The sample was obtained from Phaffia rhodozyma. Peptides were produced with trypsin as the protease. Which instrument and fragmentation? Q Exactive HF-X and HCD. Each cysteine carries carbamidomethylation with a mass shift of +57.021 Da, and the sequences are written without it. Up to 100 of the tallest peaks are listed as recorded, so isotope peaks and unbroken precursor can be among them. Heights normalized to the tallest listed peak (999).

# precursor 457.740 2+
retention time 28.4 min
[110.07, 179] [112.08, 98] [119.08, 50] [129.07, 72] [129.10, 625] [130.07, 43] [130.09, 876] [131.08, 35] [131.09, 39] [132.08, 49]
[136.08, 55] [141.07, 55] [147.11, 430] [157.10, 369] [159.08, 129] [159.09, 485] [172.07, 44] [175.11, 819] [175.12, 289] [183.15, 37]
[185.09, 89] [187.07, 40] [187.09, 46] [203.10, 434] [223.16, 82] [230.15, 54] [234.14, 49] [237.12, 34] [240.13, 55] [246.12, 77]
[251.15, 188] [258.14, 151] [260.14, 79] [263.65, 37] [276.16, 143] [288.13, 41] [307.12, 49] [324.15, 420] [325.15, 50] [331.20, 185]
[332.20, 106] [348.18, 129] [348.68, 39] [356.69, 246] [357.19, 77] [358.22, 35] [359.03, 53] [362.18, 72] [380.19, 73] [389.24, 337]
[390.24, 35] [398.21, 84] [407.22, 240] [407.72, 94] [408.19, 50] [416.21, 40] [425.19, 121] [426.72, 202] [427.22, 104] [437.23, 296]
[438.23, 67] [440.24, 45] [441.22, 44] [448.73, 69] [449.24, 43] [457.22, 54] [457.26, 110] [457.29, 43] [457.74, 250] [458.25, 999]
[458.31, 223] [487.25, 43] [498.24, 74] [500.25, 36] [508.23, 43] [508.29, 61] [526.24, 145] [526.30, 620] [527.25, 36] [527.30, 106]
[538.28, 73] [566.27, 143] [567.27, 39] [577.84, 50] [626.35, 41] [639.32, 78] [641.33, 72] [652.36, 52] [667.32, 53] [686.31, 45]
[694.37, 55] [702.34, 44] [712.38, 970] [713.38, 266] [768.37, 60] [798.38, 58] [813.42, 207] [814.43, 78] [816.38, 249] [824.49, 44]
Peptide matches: {"TTWHIEK": 0.99}
Modified residues: none | Backbone bonds with an ion: 6 of 6 | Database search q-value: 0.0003 | Source protein: -domain-containing protein (A0A0F7SVY1) | Location: 130-136 | Residues whose order the peaks leave open: none
Assignments: 110.07 -> imm. H; 129.10 -> y1-H2O; 130.09 -> y1-NH3; 131.09 -> y1-NH3+i; 147.11 -> y1; 159.09 -> imm. W; 175.11 -> a2; 185.09 -> b2-H2O; 203.10 -> b2; 223.16 -> int(HI-CO); 251.15 -> int(HI); 258.14 -> y2-H2O; 260.14 -> int(TW-CO); 263.65 -> y4^2; 276.16 -> y2; 288.13 -> int(TW); 324.15 -> int(WH); 325.15 -> int(WH)+i; 348.18 -> y5-NH3^2; 348.68 -> y5-NH3^2+i; 356.69 -> y5^2; 357.19 -> y5^2+i; 362.18 -> int(HIE-H2O); 380.19 -> int(HIE); 389.24 -> y3; 390.24 -> y3+i; 398.21 -> y6-H2O^2; 407.22 -> y6^2; 407.72 -> y6^2+i; 425.19 -> int(TWH); 437.23 -> int(WHI); 438.23 -> int(WHI)+i; 448.73 -> parent-H2O^2; 449.24 -> parent-H2O^2+i; 457.74 -> parent^2; 498.24 -> a4; 508.23 -> b4-H2O; 508.29 -> y4-H2O; 526.24 -> b4; 526.30 -> y4; 527.25 -> b4+i; 527.30 -> y4+i; 538.28 -> int(TWHI); 566.27 -> int(WHIE); 567.27 -> int(WHIE)+i; 639.32 -> b5; 694.37 -> y5-H2O; 712.38 -> y5; 713.38 -> y5+i; 768.37 -> b6; 813.42 -> y6; 814.43 -> y6+i